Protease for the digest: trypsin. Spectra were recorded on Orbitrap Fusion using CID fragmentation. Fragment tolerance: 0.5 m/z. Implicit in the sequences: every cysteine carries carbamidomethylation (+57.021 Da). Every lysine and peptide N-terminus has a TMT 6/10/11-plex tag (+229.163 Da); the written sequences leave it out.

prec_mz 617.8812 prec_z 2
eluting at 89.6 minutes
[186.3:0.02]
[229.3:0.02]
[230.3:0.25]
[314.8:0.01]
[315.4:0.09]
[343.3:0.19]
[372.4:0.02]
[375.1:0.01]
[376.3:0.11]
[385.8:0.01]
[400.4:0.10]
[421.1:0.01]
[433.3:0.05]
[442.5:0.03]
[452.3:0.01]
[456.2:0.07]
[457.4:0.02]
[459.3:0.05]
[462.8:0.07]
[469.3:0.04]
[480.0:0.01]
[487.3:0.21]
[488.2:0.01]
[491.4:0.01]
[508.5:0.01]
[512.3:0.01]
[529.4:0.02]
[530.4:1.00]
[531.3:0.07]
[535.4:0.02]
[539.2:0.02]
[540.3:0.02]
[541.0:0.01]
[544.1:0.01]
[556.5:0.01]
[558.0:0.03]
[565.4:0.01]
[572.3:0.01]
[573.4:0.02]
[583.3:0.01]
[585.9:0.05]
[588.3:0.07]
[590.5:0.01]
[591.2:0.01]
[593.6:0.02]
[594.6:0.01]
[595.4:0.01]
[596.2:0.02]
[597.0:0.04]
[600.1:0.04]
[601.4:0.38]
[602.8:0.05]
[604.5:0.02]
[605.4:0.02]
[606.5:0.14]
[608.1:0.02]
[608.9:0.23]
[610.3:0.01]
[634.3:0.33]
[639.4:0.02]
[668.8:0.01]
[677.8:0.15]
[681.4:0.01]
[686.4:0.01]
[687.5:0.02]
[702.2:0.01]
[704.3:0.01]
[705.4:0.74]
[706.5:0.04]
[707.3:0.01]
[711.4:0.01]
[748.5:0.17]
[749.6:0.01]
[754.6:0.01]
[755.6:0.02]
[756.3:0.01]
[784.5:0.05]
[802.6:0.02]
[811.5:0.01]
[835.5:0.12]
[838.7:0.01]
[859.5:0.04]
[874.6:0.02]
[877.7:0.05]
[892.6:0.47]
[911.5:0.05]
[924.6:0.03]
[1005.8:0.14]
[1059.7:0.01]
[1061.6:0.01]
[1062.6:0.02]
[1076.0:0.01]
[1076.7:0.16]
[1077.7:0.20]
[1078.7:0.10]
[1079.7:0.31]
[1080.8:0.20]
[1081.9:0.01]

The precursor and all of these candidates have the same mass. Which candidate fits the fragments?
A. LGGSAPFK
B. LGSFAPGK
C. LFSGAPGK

The answer is B, LGSFAPGK.

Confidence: 99%
Peak labels: [(376.3, "y1"), (433.3, "y2"), (530.4, "y3"), (601.4, "y4"), (748.5, "y5"), (835.5, "y6"), (892.6, "y7"), (343.3, "b1"), (400.4, "b2"), (487.3, "b3"), (634.3, "b4"), (705.4, "b5"), (802.6, "b6"), (859.5, "b7"), (469.3, "b3-18"), (784.5, "b6-18"), (315.4, "a1"), (459.3, "a3"), (606.5, "a4"), (608.9, "prec-18^2+"), (488.2, "b3 isotope"), (531.3, "y3 isotope"), (706.5, "b5 isotope"), (749.6, "y5 isotope")]